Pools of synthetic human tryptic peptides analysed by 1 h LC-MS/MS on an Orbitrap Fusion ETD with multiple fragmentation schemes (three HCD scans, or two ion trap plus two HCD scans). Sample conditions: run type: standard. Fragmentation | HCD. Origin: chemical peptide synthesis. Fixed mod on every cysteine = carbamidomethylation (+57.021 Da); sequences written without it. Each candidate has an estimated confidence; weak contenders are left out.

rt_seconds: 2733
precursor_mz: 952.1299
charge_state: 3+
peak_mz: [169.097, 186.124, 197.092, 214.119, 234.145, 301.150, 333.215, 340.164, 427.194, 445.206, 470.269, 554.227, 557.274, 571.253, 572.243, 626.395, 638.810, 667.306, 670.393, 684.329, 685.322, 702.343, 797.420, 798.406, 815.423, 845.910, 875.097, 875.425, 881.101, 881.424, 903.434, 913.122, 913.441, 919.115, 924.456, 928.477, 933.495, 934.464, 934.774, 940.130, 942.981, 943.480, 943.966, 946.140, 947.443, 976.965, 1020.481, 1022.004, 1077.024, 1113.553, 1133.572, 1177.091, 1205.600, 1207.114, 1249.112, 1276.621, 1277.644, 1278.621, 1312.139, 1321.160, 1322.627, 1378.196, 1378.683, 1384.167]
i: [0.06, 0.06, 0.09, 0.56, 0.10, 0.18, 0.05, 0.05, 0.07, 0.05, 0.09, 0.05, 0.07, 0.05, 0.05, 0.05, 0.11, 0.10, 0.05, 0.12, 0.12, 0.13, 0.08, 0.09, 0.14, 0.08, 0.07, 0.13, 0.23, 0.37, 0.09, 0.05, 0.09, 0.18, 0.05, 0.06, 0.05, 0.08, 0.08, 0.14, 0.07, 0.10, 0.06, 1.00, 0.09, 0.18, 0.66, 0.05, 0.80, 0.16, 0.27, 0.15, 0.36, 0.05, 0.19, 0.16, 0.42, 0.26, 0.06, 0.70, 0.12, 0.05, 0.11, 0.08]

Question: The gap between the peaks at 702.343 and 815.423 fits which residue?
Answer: Subtraction gives 113.080, which matches the residue mass of leucine or isoleucine (L/I) (113.084).

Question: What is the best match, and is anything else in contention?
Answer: VNSGSGSIISFDSLDVYGQEESLHVSK
Estimated confidence: 99%

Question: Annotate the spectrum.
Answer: 946.140 parent-18^3, 1077.024 y_19^2, 1321.160 y_25^2, 1020.481 y_18^2, 214.119 b_2, 1277.644 y_24^2, 1205.600 y_22^2, 1133.572 y_20^2, 1249.112 y_23^2, 976.965 y_17^2, 919.115 y_26^3, 301.150 b_3, 1276.621 y_11, 1113.553 y_10, 1177.091 y_21^2, 815.423 b_9, 702.343 b_8, 684.329 b_8-18, 685.322 b_8-17, 638.810 y_11^2, 234.145 y_2, 197.092 b_2-17, 903.434 y_16^2, 470.269 y_4, 798.406 b_9-17, 845.910 y_15^2, 797.420 b_9-18, 427.194 b_5-18, 557.274 y_10^2, 1312.139 y_25-18^2, 186.124 a_2, 928.477 y_8, 445.206 b_5, 333.215 y_3, 571.253 b_7-18, 670.393 y_6, 340.164 b_4-18